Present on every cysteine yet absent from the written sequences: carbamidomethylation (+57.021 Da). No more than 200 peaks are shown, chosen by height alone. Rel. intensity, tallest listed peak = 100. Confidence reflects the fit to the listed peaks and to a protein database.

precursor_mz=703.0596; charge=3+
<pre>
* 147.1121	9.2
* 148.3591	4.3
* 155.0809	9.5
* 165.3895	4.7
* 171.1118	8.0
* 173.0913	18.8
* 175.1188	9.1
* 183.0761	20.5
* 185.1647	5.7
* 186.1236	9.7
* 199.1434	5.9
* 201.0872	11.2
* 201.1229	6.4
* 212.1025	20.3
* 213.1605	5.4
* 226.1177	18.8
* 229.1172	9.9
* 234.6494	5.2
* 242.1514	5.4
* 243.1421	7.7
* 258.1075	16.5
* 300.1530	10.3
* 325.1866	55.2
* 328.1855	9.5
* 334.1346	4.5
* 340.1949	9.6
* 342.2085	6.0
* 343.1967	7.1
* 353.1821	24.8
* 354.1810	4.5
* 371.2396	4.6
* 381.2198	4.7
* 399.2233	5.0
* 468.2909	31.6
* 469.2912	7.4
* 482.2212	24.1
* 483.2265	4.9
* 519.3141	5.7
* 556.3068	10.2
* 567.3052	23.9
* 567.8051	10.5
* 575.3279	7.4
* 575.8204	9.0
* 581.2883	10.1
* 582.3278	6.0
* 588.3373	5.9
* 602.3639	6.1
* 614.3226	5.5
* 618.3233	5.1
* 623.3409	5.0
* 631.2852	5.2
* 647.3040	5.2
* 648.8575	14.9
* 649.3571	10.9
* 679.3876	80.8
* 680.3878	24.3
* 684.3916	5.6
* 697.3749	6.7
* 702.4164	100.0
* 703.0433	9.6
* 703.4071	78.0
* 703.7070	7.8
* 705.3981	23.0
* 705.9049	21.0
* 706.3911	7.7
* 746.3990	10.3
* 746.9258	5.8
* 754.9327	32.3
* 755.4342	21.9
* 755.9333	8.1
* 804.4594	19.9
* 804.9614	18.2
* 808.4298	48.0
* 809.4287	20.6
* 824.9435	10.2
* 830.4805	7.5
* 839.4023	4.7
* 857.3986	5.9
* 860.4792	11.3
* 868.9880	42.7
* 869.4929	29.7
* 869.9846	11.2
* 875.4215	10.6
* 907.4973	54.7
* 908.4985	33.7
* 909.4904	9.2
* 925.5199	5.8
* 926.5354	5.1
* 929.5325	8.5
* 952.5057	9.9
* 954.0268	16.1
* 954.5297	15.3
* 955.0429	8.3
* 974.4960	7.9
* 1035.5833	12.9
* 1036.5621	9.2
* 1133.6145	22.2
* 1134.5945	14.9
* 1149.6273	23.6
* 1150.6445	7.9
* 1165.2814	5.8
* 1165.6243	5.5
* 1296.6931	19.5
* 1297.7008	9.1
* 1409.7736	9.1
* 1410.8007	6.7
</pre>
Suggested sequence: EAGIEVVLFNKVEPNPPVR
Probability: 0.99
PTMs: none | Formula: C96H155N25O28 | Error: +4.6 ppm | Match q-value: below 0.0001 | Source protein: Choline dehydrogenase (BATR1942_13340, A0ABM5M0C2) | Protein's organism: Bacillus atrophaeus
Ion assignments:
  175.1188 y1
  371.2396 y3
  186.1236 y3++
  468.2909 y4
  234.6494 y4++
  582.3278 y5
  679.3876 y6
  340.1949 y6++
  808.4298 y7
  907.4973 y8
  1035.5833 y9
  1149.6273 y10
  575.3279 y10++
  1296.6931 y11
  648.8575 y11++
  1409.7736 y12
  705.3981 y12++
  754.9327 y13++
  804.4594 y14++
  868.9880 y15++
  925.5199 y16++
  954.0268 y17++
  201.0872 b2
  258.1075 b3
  860.4792 y15-NH3++
  183.0761 b2-H2O
  353.1821 b4-H2O
  482.2212 b5-H2O
  581.2883 b6-H2O
  173.0913 a2
  697.3749 p-NH3+++
  171.1118 int(GI)
  185.1647 int(VL-CO)
  199.1434 int(VV)
  201.1229 int(EV-CO)
  212.1025 int(PN)
  213.1605 int(VL)
  229.1172 int(EV)
  242.1514 int(AGI)
  243.1421 int(NK)
  300.1530 int(GIE)
  328.1855 int(EVV)
  399.2233 int(GIEV)
  469.2912 y4 13C
  483.2265 b5-H2O 13C
  649.3571 y11++ 13C
  680.3878 y6 13C
  705.9049 y12++ 13C
  755.4342 y13++ 13C
  755.9333 y13++ 13C2
  804.9614 y14++ 13C
  809.4287 y7 13C
  869.4929 y15++ 13C
  908.4985 y8 13C
  954.5297 y17++ 13C
  1297.7008 y11 13C

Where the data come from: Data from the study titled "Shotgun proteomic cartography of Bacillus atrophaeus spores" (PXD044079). The sample derives from Bacillus atrophaeus ATCC 9372. Recorded for this sample: strain: ATCC 9372; material: spores; extract: SDS-PAGE single band, trypsin digest. Proteins were subjected to digestion with trypsin. Measured on Q Exactive HF.